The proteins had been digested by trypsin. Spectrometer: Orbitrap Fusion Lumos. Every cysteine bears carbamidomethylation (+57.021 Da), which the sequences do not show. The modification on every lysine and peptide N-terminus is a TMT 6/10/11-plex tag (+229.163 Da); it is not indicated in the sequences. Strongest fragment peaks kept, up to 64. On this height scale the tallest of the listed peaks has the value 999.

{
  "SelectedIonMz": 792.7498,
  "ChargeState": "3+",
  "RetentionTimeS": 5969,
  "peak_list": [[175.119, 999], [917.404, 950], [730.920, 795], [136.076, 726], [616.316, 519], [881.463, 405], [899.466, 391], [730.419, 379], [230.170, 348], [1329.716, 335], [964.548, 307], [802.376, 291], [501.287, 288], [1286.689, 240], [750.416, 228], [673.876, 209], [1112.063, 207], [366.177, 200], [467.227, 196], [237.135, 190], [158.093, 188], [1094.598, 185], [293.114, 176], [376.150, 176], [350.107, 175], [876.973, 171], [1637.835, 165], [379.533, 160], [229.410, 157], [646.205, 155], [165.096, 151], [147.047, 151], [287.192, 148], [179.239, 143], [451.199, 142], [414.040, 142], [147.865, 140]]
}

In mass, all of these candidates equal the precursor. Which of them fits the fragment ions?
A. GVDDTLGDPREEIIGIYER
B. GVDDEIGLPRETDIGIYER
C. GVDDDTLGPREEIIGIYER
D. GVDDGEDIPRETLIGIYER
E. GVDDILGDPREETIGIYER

Answer: D
Counting the matched b and y ions gives 6 for A, 6 for B, 6 for C, 11 for D and 6 for E.

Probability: 99%
Assigned peaks:
y1: 175.12
y3: 467.23
y6: 750.42
y8: 964.55
y11²⁺: 673.88
y12²⁺: 730.42
b1: 287.19
b3: 501.29
b4: 616.32
b6: 802.38
b7: 917.40
y1-NH3: 158.09
y11-NH3: 1329.72
YE internal: 293.11
imm. Y: 136.08
tag ion: 230.17